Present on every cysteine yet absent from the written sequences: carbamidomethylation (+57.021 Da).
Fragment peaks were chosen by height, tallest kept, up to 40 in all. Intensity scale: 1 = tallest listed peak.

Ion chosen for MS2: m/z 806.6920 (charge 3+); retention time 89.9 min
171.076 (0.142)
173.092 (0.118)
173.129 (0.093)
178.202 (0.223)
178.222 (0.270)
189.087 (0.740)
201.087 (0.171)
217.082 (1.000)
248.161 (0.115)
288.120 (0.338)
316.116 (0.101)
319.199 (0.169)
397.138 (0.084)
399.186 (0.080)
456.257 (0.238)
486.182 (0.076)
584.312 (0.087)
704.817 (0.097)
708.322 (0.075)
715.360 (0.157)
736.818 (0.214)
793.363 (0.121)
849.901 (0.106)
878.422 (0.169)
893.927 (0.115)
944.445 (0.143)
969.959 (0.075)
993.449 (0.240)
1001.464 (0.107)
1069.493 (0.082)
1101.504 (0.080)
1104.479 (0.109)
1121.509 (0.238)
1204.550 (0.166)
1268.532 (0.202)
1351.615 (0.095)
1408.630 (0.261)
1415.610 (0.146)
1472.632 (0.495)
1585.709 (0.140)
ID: SEAEDTSLLGFM(+15.99)QDYMQHATK
Confidence: almost certain, 99%
PTMs: oxidation on M12
Chemical formula: C102H156N26O38S2
Calculated mass: 2417.0515 Da
Mass error: +1.1 ppm
Intensity explained: 82%
Bond coverage: 16 of 20
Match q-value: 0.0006
Specificity: one end was not made by the enzyme
Peak assignments: 248.161 [y2] | 319.199 [y3] | 456.257 [y4] | 584.312 [y5] | 715.360 [y6] | 878.422 [y7] | 993.449 [y8] | 1121.509 [y9] | 1268.532 [y10] | 1415.610 [y11] | 1472.632 [y12] | 736.818 [y12^2] | 1585.709 [y13] | 793.363 [y13^2] | 849.901 [y14^2] | 1001.464 [y17^2] | 1101.504 [y19^2] | 217.082 [b2] | 288.120 [b3] | 1104.479 [y9-NH3] | 1204.550 [y10-CH4SO] | 1351.615 [y11-CH4SO] | 1408.630 [y12-CH4SO] | 704.817 [y12-CH4SO^2] | 1069.493 [y19-CH4SO^2] | 189.087 [a2] | 173.092 [int AT] | 201.087 [int EA] | 316.116 [int AED]

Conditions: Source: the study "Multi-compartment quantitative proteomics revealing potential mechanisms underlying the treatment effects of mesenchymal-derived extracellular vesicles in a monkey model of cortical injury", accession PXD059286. The sample was taken from Macaca mulatta. The sample: material: depleted plasma; health: cortical injury of primary motor cortex; time: 14 days after injury (before second infusion). The digest was prepared with trypsin. Spectra were recorded on Orbitrap Fusion Lumos using HCD fragmentation.